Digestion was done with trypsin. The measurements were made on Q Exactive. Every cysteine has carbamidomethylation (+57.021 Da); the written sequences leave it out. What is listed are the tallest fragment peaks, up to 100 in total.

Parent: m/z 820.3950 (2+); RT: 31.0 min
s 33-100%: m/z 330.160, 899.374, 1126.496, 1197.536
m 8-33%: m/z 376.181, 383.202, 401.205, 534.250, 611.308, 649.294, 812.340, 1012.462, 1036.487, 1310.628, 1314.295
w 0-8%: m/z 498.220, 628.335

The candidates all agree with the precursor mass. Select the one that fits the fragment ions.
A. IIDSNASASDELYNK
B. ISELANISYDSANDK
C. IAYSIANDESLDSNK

B. Match counts for b and y ions: 0 for A, 10 for B and 0 for C.

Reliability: almost certain, 99%
Explained peaks:
y8	899.374
y11	1197.536
y10	1126.496
b3	330.160
y9	1012.462
y12	1310.628
y5	534.250
y7	812.340
b6-NH3	611.308
y3	376.181
SELA internal	401.205
b6	628.335
y9-NH3++	498.220